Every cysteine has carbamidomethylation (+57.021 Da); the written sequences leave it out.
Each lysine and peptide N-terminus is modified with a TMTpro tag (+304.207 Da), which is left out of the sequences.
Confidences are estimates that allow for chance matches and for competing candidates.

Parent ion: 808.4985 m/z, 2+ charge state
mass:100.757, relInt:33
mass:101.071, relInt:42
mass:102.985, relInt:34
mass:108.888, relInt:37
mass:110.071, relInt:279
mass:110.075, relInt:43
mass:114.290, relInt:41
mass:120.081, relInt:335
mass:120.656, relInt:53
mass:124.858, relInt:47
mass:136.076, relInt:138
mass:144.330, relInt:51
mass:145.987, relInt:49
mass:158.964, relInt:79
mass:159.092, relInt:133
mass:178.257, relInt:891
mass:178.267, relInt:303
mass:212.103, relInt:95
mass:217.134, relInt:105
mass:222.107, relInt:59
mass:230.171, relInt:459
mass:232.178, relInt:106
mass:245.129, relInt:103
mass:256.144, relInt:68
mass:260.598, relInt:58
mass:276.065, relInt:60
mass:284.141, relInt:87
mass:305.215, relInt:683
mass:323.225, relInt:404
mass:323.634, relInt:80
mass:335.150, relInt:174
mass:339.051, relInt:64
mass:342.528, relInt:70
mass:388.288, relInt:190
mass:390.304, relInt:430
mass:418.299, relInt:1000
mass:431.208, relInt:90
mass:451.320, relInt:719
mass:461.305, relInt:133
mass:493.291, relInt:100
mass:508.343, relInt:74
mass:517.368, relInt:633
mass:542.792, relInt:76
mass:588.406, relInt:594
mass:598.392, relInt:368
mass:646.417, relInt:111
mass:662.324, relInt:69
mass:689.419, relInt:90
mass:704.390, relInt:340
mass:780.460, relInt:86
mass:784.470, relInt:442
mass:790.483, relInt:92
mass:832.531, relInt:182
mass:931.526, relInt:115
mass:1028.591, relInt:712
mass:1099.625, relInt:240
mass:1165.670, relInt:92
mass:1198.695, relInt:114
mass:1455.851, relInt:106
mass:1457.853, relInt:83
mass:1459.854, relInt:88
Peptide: IVAPFWFK
Certainty: 0.99
PTMs: only the fixed ones
Formula: C70[13C]14H124N12[15N]4O15
Precursor mass error: +2.6 ppm
Intensity explained: 56%
Backbone bonds with an ion: 7 of 7
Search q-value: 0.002
Protein match: Enoyl-CoA delta isomerase 1, mitochondrial (Eci1, P42125)
Observed mass: 1614.982 Da
Ion assignments:
- imm. F, 120.081
- imm. W, 159.092
- internal PF-CO, 217.134
- internal PF, 245.129
- tag ion, 305.215
- a1, 390.304
- b1, 418.299
- internal PFW, 431.208
- y1, 451.320
- b2, 517.368
- b3, 588.406
- y2, 598.392
- y3, 784.470
- b5, 832.531
- y4, 931.526
- y5, 1028.591
- y6, 1099.625
- b7, 1165.670
- y7, 1198.695

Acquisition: This one is from Mus musculus. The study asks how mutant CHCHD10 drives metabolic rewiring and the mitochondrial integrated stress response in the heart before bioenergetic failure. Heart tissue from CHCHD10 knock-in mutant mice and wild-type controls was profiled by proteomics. Recorded for this sample: material: heart. The proteins were cleaved with trypsin. Instrument and fragmentation method: Orbitrap Fusion Lumos, HCD.